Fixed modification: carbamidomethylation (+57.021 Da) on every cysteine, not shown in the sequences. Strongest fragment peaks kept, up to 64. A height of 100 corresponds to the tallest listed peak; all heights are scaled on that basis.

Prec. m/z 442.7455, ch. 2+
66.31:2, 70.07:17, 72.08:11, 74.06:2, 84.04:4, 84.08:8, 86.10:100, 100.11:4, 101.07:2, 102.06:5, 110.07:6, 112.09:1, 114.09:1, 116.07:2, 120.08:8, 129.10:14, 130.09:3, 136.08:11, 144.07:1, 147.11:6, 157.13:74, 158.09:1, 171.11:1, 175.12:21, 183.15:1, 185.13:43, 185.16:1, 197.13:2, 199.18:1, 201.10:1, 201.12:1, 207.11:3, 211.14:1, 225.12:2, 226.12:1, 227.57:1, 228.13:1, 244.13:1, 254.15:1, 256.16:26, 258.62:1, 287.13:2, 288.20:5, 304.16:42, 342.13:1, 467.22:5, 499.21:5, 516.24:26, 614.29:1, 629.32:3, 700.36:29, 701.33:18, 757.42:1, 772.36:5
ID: AIAIPDER (98%)
Elemental formula: C38H65N11O13
Backbone bonds with an ion: 5 of 7
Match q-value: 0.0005
Protein's organism: Mus musculus
Fragment ions:
ion	m/z
L/I immonium	86.10
a2+	157.13
b2+	185.13
y2+	304.16
y6+	700.36
b3+	256.16
y4+	516.24
y1+	175.12
P immonium	70.07
y4-NH3+	499.21
E immonium	102.06
E-H2O immonium	84.04
y5+	629.32
y2-NH3+	287.13
R-NH3 immonium	112.09
int PDE	342.13
int IP	211.14
y4++	258.62
y1-NH3+	158.09

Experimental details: The sample under study is from Mus musculus. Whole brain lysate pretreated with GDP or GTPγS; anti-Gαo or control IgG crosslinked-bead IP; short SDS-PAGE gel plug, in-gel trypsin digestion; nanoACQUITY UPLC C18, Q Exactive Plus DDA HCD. The sample: material: whole brain lysate immunoprecipitate; treatment: control IgG IP; extract: gel plug in-gel tryptic digest. The proteins had been digested by trypsin. Instrument of acquisition: Q Exactive Plus.